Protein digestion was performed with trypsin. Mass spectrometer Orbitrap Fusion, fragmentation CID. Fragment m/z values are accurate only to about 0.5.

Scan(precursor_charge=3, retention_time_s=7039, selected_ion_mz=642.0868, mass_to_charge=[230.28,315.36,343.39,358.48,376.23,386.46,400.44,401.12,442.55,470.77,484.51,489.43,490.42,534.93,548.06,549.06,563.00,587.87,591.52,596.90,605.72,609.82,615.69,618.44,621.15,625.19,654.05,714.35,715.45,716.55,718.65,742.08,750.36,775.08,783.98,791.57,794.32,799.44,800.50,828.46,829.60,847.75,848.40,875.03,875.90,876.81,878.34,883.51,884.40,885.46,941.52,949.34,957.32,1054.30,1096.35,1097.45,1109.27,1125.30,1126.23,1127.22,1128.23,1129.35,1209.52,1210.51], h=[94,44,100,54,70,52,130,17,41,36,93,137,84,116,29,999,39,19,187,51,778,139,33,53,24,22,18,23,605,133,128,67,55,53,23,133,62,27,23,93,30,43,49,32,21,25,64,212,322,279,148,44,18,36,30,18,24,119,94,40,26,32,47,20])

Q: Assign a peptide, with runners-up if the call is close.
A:
1. (+229.16)-IVK(+229.16)PAEIPELK(+229.16) (99%)

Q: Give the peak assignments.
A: 315.36 is a1, 343.39 is b1, 376.23 is y1, 400.44 is b3^2+, 484.51 is b5^2+, 489.43 is y2, 549.06 is b6^2+, 605.72 is b7^2+, 618.44 is y3, 715.45 is y4, 716.55 is y4 isotope, 718.65 is b9^2+, 742.08 is y9^2+, 775.08 is b10^2+, 791.57 is y10^2+, 799.44 is b3, 828.46 is y5, 829.60 is y5 isotope

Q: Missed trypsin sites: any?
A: No, none.

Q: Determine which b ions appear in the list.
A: b1, b3, b5, b6, b7, b9 and b10.